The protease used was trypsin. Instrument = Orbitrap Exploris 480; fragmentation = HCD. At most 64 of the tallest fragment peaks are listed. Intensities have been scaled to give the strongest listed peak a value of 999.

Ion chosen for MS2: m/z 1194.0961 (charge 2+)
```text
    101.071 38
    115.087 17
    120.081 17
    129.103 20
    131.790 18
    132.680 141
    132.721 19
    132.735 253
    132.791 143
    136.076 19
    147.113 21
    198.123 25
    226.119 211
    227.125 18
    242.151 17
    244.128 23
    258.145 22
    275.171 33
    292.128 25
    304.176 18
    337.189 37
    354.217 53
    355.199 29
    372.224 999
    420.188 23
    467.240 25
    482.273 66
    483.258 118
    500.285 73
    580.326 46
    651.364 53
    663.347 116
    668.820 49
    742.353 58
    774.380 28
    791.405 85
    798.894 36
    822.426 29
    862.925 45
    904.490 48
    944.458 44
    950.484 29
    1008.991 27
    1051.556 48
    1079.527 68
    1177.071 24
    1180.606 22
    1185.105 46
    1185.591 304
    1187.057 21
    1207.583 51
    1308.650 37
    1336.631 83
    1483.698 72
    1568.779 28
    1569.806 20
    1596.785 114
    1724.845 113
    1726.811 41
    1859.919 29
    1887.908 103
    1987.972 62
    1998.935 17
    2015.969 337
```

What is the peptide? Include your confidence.
RFYLAGNQEQEFLQYQPQK, 0.99

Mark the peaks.
y3 372.224, b16 2015.969, prec-NH3(2+) 1185.591, internal QP 226.119, y4-NH3 483.258, y5 663.347, b13 1596.785, b14 1724.845, b15 1887.908, y6 791.405, b11 1336.631, y4 500.285, b12 1483.698, b9 1079.527, y4-H2O 482.273, a16 1987.972, b12(2+) 742.353, b5 651.364, b10 1207.583, b11(2+) 668.820, y8 1051.556, y7 904.490, b4 580.326, b14(2+) 862.925, b15(2+) 944.458, Q immonium 101.071, y10 1308.650, b13(2+) 798.894, y2 275.171, y3-NH3 355.199, b8 950.484, b7 822.426, a15 1859.919, a13 1568.779, y6-NH3 774.380, internal QP-CO 198.123, internal QY 292.128, b3 467.240, internal QYQ 420.188, y9 1180.606, y2-NH3 258.145, y1 147.113, y1-H2O 129.103, Y immonium 136.076, b2 304.176, F immonium 120.081, internal LQ 242.151, b16-NH3 1998.935

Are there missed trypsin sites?
1 in total, after R1.